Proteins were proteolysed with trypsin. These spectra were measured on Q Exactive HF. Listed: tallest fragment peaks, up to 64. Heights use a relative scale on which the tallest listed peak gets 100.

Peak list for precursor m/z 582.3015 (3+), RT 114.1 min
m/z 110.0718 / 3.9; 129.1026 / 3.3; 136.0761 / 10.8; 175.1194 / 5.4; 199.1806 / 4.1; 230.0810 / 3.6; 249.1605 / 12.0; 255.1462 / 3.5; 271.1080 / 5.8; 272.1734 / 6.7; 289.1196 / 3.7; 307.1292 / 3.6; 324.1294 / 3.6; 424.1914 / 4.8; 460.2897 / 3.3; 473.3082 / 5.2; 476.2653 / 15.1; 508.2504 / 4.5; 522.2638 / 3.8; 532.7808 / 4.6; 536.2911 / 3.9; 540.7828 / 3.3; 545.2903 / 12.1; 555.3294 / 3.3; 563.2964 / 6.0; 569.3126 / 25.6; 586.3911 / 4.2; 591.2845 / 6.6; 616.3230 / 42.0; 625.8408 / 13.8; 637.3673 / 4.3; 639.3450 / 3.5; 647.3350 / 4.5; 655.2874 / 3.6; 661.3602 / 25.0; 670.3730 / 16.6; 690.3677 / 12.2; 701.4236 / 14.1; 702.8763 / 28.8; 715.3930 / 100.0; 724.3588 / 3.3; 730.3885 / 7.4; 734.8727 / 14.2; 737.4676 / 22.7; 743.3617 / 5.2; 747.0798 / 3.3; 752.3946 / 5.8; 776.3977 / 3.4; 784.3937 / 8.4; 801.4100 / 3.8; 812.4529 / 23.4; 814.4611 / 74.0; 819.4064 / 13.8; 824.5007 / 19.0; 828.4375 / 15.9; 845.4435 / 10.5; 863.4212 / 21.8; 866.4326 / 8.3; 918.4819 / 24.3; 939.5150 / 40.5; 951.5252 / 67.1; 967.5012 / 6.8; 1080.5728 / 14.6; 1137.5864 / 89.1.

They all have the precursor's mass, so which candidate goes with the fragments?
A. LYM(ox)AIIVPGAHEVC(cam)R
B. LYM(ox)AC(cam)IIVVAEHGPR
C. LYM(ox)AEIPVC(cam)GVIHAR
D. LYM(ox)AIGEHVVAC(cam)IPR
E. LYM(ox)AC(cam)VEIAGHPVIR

Select D (LYM(ox)AIGEHVVAC(cam)IPR).

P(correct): 0.99
Peak identities: {"175.1194": "y1", "272.1734": "y2", "545.2903": "y4", "616.3230": "y5", "715.3930": "y6", "814.4611": "y7", "951.5252": "y8", "476.2653": "y8²⁺", "1080.5728": "y9", "540.7828": "y9²⁺", "1137.5864": "y10", "625.8408": "y11²⁺", "661.3602": "y12²⁺", "734.8727": "y13²⁺", "424.1914": "b3", "255.1462": "y2-NH3", "702.8763": "y13-CH4SO²⁺", "647.3350": "b6-H2O", "249.1605": "a2", "324.1294": "int(GEH)", "110.0718": "imm. H", "136.0761": "imm. Y"}